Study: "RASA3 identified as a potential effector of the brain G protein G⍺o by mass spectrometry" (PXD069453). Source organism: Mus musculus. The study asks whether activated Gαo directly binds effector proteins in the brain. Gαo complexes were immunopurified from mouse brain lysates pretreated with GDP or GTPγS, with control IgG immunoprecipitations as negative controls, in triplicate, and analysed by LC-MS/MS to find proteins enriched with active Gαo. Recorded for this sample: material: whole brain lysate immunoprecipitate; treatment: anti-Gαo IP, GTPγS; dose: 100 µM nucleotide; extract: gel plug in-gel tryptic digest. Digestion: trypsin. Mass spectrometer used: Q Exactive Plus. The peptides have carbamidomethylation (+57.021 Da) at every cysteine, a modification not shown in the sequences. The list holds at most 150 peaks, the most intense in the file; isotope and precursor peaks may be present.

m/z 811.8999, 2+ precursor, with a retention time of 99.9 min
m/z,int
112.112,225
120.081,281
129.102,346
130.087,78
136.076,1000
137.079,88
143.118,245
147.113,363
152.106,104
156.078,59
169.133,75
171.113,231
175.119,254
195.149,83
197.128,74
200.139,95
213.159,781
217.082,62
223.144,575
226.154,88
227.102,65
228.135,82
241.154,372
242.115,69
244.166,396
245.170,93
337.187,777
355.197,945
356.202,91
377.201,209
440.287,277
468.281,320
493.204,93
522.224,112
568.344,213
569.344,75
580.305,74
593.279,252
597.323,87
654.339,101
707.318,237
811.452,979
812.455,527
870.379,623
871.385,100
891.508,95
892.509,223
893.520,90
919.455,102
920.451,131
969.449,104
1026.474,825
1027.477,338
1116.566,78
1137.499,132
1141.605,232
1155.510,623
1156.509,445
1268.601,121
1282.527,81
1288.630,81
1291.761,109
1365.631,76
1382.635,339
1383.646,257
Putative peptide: [Delta:H(2)C(2)]-LTNLEGVYNSETEK
Estimated confidence: 85%
Competing matches: anything else (prob. 15%)
Mods: an acetaldehyde adduct on the N-terminus | Precursor mass error: +1.1 ppm | Share of listed intensity explained: 68% | Bond coverage: 10 of 13 | Source protein: Unconventional myosin-Va (Myo5a, Q99104) | Protein positions: 950-963 | Protein's organism: Mus musculus | Measured neutral mass: 1621.785 Da | Stretches of unproven order: L1-T2, S10-E11, T12-E13
Interpreted peaks: 112.11 (a1) | 129.10 (y1-H2O) | 130.09 (y1-NH3) | 136.08 (imm. Y) | 137.08 (imm. Y 13C) | 147.11 (y1) | 200.14 (NL-CO internal) | 213.16 (a2) | 217.08 (SE internal) | 223.14 (b2-H2O) | 228.14 (NL internal) | 241.15 (b2) | 337.19 (b3-H2O) | 355.20 (b3) | 356.20 (b3 13C) | 377.20 (y3) | 440.29 (a4) | 468.28 (b4) | 580.31 (b5-NH3) | 593.28 (y5) | 597.32 (b5) | 654.34 (b6) | 707.32 (y6) | 870.38 (y7) | 871.39 (y7 13C) | 969.45 (y8) | 1026.47 (y9) | 1027.48 (y9 13C) | 1137.50 (y10-H2O) | 1155.51 (y10) | 1156.51 (y10 13C) | 1268.60 (y11) | 1365.63 (y12-NH3) | 1382.64 (y12) | 1383.65 (y12 13C)